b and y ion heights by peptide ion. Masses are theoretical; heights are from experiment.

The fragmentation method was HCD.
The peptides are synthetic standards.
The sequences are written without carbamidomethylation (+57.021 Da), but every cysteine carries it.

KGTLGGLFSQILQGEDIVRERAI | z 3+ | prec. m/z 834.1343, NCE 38
186.12 (21) [b2] 287.17 (8) [b3] 359.24 (16) [y3] 400.26 (5) [b4] 428.77 (21) [y7++] 486.29 (9) [y8++] 488.28 (12) [y4] 514.30 (4) [b6]
579.32 (7) [y10++] 643.35 (9) [y11++] 699.89 (17) [y12++] 743.45 (5) [y6] 756.43 (12) [y13++] 774.45 (4) [b8] 820.46 (11) [y14++] 856.54 (27) [y7]
863.98 (37) [y15++] 937.51 (39) [y16++] 971.56 (13) [y8] 989.54 (9) [b10] 994.05 (10) [y17++] 1022.56 (20) [y18++] 1051.07 (100) [y19++] 1107.62 (31) [y20++]
1158.14 (19) [y21++] 1186.65 (46) [y22++]

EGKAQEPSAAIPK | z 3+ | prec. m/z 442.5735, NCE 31
147.11 (19) [y1] 187.07 (1) [b2] 244.17 (100) [y2] 250.17 (1) [y5++] 342.21 (28) [y7++] 357.25 (10) [y3] 386.20 (4) [b4] 428.29 (9) [y4]
499.32 (11) [y5] 514.26 (5) [b5] 586.36 (14) [y6] 643.30 (7) [b6] 683.41 (14) [y7] 969.46 (1) [b10]

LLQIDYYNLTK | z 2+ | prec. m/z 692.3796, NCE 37
147.11 (42) [y1] 227.18 (53) [b2] 248.16 (50) [y2] 355.23 (41) [b3] 361.24 (35) [y3] 475.29 (54) [y4] 638.35 (59) [y5] 801.41 (48) [y6]
916.44 (100) [y7] 1029.53 (54) [y8] 1157.58 (23) [y9]

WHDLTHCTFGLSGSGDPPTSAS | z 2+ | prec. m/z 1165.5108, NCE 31
324.15 (8) [b2] 439.17 (4) [b3] 462.22 (11) [y5] 552.26 (2) [b4] 559.27 (100) [y6] 653.30 (2) [b5] 674.30 (2) [y7] 728.33 (1) [b12++]
790.36 (4) [b6] 886.38 (3) [b16++] 950.39 (3) [b7] 1051.44 (3) [b8] 1198.51 (3) [b9] 1255.53 (1) [b10] 1368.62 (4) [b11] 1656.72 (1) [b15]
1771.75 (9) [b16]

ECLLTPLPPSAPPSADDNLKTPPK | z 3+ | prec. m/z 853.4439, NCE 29
147.11 (5) [y1] 171.11 (3) [y3++] 244.17 (10) [y2] 341.22 (48) [y3] 442.27 (8) [y4] 516.25 (4) [b4] 641.84 (11) [y12++] 690.36 (100) [y13++]
714.35 (29) [b6] 725.88 (5) [y14++] 769.40 (5) [y15++] 797.49 (4) [y7] 817.92 (37) [y16++] 912.51 (4) [y8] 922.99 (9) [y18++] 924.49 (29) [b8]
1098.58 (6) [y10] 1109.56 (6) [b21++] 1179.61 (11) [b11] 1282.66 (15) [y12] 1379.72 (34) [y13] 1537.79 (5) [y15]

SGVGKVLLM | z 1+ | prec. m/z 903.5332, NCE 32
244.13 (12) [b3] 263.14 (1) [y2] 301.15 (15) [b4] 429.25 (43) [b5] 528.31 (100) [b6] 603.39 (3) [y5] 641.40 (73) [b7] 660.41 (6) [y6]
754.48 (43) [b8] 759.48 (2) [y7]

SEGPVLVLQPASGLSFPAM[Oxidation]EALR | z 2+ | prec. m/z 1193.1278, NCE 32
175.12 (18) [y1] 274.10 (8) [b3] 288.20 (6) [y2] 359.24 (14) [y3] 470.22 (16) [b5] 488.28 (8) [y4] 583.31 (42) [b6] 682.38 (32) [b7]
731.87 (6) [y14++] 795.46 (17) [b8] 803.41 (35) [y7] 923.52 (18) [b9] 950.48 (13) [y8] 1037.51 (16) [y9] 1207.61 (14) [y11] 1294.65 (13) [y12]
1365.68 (6) [y13] 1462.74 (100) [y14] 1590.79 (18) [y15] 1703.88 (14) [y16]

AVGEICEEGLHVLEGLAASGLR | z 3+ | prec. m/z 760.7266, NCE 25
171.11 (43) [b2] 175.12 (3) [y1] 228.13 (11) [b3] 345.22 (6) [y3] 357.18 (27) [b4] 432.26 (8) [y4] 470.26 (15) [b5] 503.29 (16) [y5]
574.33 (18) [y6] 598.27 (7) [b11++] 630.29 (3) [b6] 647.81 (11) [b12++] 687.41 (2) [y7] 696.90 (8) [y14++] 704.35 (19) [b13++] 744.44 (12) [y8]
768.87 (9) [b14++] 797.38 (5) [b15++] 825.94 (14) [y16++] 853.92 (6) [b16++] 873.48 (13) [y9] 888.38 (3) [b8] 889.44 (4) [b17++] 905.96 (67) [y17++]
924.96 (4) [b18++] 962.50 (42) [y18++] 968.48 (3) [b19++] 986.56 (9) [y10] 1027.02 (7) [y19++] 1055.53 (100) [y20++] 1085.63 (3) [y11]

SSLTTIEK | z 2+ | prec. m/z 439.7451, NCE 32
147.11 (22) [y1] 175.07 (48) [b2] 276.16 (44) [y2] 288.16 (2) [b3] 296.17 (1) [y5++] 352.71 (2) [y6++] 389.24 (25) [y3] 490.29 (40) [y4]
591.33 (100) [y5] 704.42 (55) [y6] 791.45 (13) [y7]

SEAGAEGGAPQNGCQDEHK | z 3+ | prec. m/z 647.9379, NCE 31
147.11 (4) [y1] 217.08 (74) [b2] 284.17 (9) [y2] 288.12 (13) [b3] 345.14 (7) [b4] 413.21 (6) [y3] 416.18 (3) [b5] 494.20 (1) [y8++]
528.24 (6) [y4] 545.22 (1) [b6] 558.23 (2) [y9++] 606.76 (100) [y10++] 642.28 (12) [y11++] 656.30 (5) [y5] 670.79 (6) [y12++] 699.30 (27) [y13++]
730.30 (1) [b9] 763.82 (10) [y14++] 799.34 (5) [y15++] 816.33 (6) [y6] 827.85 (12) [y16++] 863.37 (13) [y17++] 873.35 (22) [y7] 987.39 (26) [y8]
1115.45 (5) [y9] 1212.51 (59) [y10] 1283.54 (2) [y11] 1340.56 (2) [y12] 1397.59 (4) [y13]

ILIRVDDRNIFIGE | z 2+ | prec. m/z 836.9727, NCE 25
148.06 (6) [y1] 205.08 (8) [y2] 227.18 (5) [b2] 318.17 (8) [y3] 465.23 (6) [y4] 491.30 (4) [b8++] 496.36 (6) [b4] 548.32 (6) [b9++]
595.43 (4) [b5] 604.86 (12) [b10++] 678.39 (14) [b11++] 710.46 (100) [b6] 734.94 (30) [b12++] 763.45 (18) [b13++] 825.48 (83) [b7] 848.46 (74) [y7]
963.49 (79) [y8]

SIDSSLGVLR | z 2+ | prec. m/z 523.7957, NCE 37
175.12 (18) [y1] 201.12 (30) [b2] 288.20 (7) [y2] 316.15 (9) [b3] 387.27 (3) [y3] 444.29 (23) [y4] 557.38 (12) [y5] 644.41 (15) [y6]
731.44 (40) [y7] 846.47 (100) [y8]

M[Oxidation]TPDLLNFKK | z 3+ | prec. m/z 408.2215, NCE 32
147.11 (35) [y1] 211.64 (5) [y3++] 249.09 (39) [b2] 268.66 (8) [y4++] 275.21 (51) [y2] 325.21 (11) [y5++] 346.14 (1) [b3] 381.75 (13) [y6++]
422.28 (53) [y3] 439.26 (24) [y7++] 461.17 (14) [b4] 487.79 (63) [y8++] 536.32 (100) [y4] 538.31 (4) [y9++] 574.25 (6) [b5] 649.40 (54) [y5]
762.49 (30) [y6] 877.51 (46) [y7] 974.57 (2) [y8]

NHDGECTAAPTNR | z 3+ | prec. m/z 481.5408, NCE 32
175.12 (7) [y1] 244.13 (36) [y4++] 252.11 (9) [b2] 277.10 (5) [b5++] 279.65 (2) [y5++] 289.16 (3) [y2] 357.12 (1) [b6++] 367.14 (5) [b3]
390.21 (14) [y3] 407.64 (3) [b7++] 424.16 (6) [b4] 487.26 (100) [y4] 553.20 (24) [b5] 558.30 (47) [y5] 629.34 (22) [y6] 713.23 (10) [b6]
730.38 (6) [y7] 814.28 (10) [b7] 885.32 (7) [b8] 956.35 (2) [b9]